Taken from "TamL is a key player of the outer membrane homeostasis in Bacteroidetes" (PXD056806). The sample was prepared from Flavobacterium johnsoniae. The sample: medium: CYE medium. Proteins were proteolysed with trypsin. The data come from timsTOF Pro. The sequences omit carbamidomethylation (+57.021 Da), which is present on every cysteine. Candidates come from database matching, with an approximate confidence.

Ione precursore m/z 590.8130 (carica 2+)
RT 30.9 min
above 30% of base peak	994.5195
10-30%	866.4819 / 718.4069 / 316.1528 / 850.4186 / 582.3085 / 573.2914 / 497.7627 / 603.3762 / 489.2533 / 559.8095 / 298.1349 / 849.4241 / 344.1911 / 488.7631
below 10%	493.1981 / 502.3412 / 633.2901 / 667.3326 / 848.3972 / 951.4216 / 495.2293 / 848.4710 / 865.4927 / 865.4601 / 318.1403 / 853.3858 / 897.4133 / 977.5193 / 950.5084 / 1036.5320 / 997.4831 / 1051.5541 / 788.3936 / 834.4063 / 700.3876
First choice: SVEFDTNKLK
Estimated probability: 99%
Mods: none; Formula: C52H85N13O18; Bonds covered: 5 of 9; Precursor neutral mass: 1179.611 Da
Annotated peaks:
502.34 → y(4)
603.38 → y(5)
718.41 → y(6)
865.49 → y(7)
994.52 → y(8)
497.76 → y(8)^2+
316.15 → b(3)
700.39 → y(6)-H2O
488.76 → y(8)-H2O^2+
489.25 → y(8)-NH3^2+
298.13 → b(3)-H2O
582.31 → prec-NH3^2+
344.19 → internal TNK